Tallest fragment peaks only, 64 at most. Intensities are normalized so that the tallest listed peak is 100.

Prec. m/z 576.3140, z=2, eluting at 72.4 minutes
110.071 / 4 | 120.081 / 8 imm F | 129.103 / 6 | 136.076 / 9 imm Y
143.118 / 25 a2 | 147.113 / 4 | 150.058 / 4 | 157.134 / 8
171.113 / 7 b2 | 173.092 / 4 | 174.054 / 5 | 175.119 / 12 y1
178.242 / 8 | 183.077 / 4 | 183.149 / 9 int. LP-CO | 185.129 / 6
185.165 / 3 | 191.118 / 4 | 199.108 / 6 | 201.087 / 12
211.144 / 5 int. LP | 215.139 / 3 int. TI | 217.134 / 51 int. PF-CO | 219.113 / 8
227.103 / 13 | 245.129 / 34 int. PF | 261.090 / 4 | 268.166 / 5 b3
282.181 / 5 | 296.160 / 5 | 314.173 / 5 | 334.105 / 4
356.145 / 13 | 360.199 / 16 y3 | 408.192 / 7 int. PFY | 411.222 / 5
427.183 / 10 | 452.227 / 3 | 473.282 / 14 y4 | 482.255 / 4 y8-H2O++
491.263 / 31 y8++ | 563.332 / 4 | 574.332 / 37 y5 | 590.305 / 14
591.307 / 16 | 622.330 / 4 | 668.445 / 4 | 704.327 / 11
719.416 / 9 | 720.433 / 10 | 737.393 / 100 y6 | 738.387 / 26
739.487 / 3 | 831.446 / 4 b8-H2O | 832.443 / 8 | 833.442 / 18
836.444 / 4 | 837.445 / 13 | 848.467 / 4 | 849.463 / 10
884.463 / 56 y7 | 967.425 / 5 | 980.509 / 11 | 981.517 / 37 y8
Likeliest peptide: GLPFYTIGQR
Certainty: confident
Formula: C54H82N14O14
Calculated monoisotopic mass: 1150.6135 Da
Error: -0.0 ppm
Explained intensity: 59%
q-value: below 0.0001
Measured neutral mass: 1150.613 Da
Stretches of unproven order: G1-L2, G8-Q9

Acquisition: Species of origin: Moorella thermoacetica ATCC 39073. The sample: strain: ATCC 39073. enzyme=trypsin. Spectra from Orbitrap Fusion Lumos, fragmentation method HCD.